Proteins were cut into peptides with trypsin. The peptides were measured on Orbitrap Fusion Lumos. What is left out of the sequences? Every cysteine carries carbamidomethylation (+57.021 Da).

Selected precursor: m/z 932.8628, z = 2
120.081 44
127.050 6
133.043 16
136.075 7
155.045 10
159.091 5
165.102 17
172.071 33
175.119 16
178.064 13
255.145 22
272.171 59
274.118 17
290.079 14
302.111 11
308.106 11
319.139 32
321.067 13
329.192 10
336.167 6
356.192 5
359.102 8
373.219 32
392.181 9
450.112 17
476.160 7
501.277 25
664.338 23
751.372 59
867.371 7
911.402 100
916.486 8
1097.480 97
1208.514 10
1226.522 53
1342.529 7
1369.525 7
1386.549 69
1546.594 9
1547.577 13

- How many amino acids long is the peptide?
  14 amino acid residues.

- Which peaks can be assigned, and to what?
  Imm-F: 120.081
Imm-C(cam): 133.043
Imm-Y: 136.075
b2-NH3: 155.045
Imm-W: 159.091
b2: 172.071
y1: 175.119
y2-NH3: 255.145
y2: 272.171
int CE: 290.079
b3-NH3: 302.111
int FC: 308.106
b3: 319.139
int CC: 321.067
y3-NH3: 356.192
y3: 373.219
int CCE: 450.112
int CEW: 476.160
y4: 501.277
y5: 664.338
y6: 751.372
y7: 911.402
y8: 1097.480
y9-H2O: 1208.514
y9: 1226.522
y10-NH3: 1369.525
y10: 1386.549
y11: 1546.594

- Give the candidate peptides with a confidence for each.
    GNFCCEWCSYQTPR, 99%